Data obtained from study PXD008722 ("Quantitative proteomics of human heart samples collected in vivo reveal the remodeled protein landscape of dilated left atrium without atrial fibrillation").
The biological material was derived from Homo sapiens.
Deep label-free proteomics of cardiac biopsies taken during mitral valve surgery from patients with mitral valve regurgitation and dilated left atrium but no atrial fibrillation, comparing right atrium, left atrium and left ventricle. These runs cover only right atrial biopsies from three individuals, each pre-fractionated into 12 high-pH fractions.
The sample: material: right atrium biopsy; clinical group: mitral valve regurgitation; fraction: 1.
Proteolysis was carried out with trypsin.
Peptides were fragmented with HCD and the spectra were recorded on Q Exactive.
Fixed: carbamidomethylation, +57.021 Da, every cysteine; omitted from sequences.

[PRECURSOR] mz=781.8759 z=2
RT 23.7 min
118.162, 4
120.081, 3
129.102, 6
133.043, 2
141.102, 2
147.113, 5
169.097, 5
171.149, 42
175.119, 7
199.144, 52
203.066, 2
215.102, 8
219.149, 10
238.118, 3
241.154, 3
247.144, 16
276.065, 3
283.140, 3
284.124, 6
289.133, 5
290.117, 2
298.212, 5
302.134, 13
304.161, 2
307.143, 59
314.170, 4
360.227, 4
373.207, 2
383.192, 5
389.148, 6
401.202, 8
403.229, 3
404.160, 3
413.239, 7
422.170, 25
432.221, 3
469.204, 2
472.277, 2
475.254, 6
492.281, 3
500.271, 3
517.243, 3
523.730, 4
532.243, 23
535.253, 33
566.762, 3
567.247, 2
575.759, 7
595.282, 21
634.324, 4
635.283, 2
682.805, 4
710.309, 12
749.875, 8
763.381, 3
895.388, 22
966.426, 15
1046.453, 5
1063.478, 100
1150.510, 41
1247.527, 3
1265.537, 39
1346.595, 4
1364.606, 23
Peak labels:
ion	m/z
y1	175.12
y2	304.16
y3	432.22
y4	595.28
y5	710.31
y7	895.39
y8	966.43
y9	1063.48
y9(2+)	532.24
y10	1150.51
y10(2+)	575.76
y11	1265.54
y12	1364.61
y12(2+)	682.81
b2	199.14
b3	298.21
b4	413.24
b5	500.27
y9-17	1046.45
y9-17(2+)	523.73
y10-17(2+)	567.25
y11-18	1247.53
y12-18	1346.60
a2	171.15
a5	472.28
internal PA-28	141.10
internal PA	169.10
internal N[Deamidated]S	203.07
internal VN[Deamidated]	215.10
internal PAN	283.14
internal VN[Deamidated]S-18	284.12
internal VN[Deamidated]S	302.13
internal VVN[Deamidated]	314.17
internal VVN[Deamidated]S	401.20
internal PANAD	469.20
ID: VVVN[Deamidated]SPANADYQER
Match probability: 99%
Formula: C66H103N19O25
Calculated mass: 1561.7373 Da
Precursor mass error: -0.0 ppm
Explained intensity: 68%
Organism: Homo sapiens
Order taken from the database: N8-A9